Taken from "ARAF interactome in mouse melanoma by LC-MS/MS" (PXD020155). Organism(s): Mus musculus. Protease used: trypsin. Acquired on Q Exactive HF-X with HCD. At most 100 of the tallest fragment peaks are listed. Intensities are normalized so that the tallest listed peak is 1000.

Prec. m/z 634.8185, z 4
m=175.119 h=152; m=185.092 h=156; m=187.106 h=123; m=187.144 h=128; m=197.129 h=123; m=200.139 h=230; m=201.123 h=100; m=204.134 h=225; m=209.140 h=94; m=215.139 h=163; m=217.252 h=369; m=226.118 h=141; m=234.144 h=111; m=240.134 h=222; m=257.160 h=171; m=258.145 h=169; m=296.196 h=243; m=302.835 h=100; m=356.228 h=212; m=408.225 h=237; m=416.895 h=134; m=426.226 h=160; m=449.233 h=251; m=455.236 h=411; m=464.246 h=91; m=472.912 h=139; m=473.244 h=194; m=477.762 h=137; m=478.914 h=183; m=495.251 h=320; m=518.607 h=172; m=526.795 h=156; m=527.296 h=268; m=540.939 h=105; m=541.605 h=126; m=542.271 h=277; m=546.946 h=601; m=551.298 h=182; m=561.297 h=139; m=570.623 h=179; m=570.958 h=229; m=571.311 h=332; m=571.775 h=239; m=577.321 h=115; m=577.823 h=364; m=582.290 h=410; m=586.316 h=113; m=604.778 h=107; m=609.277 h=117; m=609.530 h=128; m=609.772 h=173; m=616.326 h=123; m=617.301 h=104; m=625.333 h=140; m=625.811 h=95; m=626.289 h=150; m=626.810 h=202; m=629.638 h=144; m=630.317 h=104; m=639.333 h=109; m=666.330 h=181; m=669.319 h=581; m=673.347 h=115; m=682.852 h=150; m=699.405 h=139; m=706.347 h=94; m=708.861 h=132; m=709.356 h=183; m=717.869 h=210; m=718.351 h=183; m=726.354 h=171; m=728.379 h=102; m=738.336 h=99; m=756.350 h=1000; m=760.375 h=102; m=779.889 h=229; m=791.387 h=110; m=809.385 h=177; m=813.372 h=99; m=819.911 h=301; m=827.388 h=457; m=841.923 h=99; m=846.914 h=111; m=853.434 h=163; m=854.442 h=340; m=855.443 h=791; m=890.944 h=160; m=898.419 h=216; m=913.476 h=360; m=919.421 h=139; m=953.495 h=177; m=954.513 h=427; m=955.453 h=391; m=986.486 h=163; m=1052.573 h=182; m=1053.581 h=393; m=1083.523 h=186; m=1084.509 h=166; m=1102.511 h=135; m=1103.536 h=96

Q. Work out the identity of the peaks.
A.
- 204.134: y2
- 408.225: y4
- 495.251: y5
- 582.290: y6
- 669.319: y7
- 756.350: y8
- 827.388: y9
- 898.419: y10
- 955.453: y11
- 1102.511: y12
- 919.421: y19++
- 760.375: y23+++
- 258.145: b2
- 586.316: b5
- 699.405: b6
- 1052.573: b9
- 526.795: b9++
- 426.226: b11+++
- 455.236: b12+++
- 717.869: b13++
- 478.914: b13+++
- 819.911: b15++
- 546.946: b15+++
- 855.443: b16++
- 570.623: b16+++
- 890.944: b17++
- 187.106: y2-NH3
- 738.336: y8-H2O
- 809.385: y9-H2O
- 1084.509: y12-H2O
- 240.134: b2-H2O
- 185.092: b3-H2O++
- 561.297: b10-H2O++
- 673.347: b12-H2O++
- 708.861: b13-H2O++
- 709.356: b13-NH3++
- 846.914: b16-NH3++
- 630.317: precursor-H2O++++
- 200.139: int(AK)
- 226.118: int(PQ)
- 570.958: b16+++ isotope

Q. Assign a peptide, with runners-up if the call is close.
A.
* KEEAKLPQQSHSAFGAASSSSGFGK, probability 0.99

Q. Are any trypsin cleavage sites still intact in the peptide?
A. Number missed: 2, directly after K1 and K5.

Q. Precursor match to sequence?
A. The calculated m/z equals 634.8161; accordingly, the error equals +3.7 ppm.

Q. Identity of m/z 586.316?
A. The ion b5 gives the peak at m/z 586.316; it corresponds to the first 5 residues (KEEAK), charge 1+.

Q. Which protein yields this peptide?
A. ATP-dependent RNA helicase DDX42 (Ddx42, Q810A7), residues 26 to 50.